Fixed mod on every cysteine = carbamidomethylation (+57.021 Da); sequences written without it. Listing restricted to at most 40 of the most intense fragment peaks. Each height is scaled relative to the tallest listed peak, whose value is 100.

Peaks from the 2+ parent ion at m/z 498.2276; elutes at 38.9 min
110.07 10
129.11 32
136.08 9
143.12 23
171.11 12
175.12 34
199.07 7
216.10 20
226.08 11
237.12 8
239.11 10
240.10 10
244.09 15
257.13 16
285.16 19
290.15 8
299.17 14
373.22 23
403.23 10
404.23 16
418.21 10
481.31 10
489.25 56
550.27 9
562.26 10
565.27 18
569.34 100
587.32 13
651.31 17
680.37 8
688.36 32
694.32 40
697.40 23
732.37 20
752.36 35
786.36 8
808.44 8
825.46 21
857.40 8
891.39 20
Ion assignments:
- y1+ +R, 175.12
- y2+ +D, 290.15
- y3+ +I, 403.23
- y4+ +M(ox), 550.27
- y5+ +T, 651.31
- y6+ +T, 752.36
- b2+ +NE, 244.09
- y5-CH4SO+, 587.32
- y6-CH4SO+, 688.36
- b2-H2O+, 226.08
- a2+, 216.10
Call: NETTM(ox)IDR
Reliability: almost certain, 99%
PTMs: oxidation on M5
Molecular formula: C38H66N12O17S
Theoretical neutral mass: 994.4390 Da
Intensity explained: 26%
Bonds covered: 6 of 7
Protein: Small ribosomal subunit protein uS7 (rpsG, Q2K9M0)
Location: 112-119
Taxon: Rhizobium etli
Likely co-fragmented peptide: AVQQPVPTR [z=2] - b2+ 171.11, b3+ 299.17, y3+ 373.22, y5+ 569.34, y6+ 697.40, y7+ 825.46

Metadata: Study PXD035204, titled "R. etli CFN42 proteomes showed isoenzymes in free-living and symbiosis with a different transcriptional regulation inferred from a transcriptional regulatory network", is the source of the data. The sample under study is from Rhizobium etli CFN 42. The sample: strain: CFN42; material: free-living cells; setting: free-living culture; time: 6 h growth; medium: minimal medium with ammonium chloride and succinate. Protein cleavage by trypsin. Fragmentation: HCD; instrument: LTQ.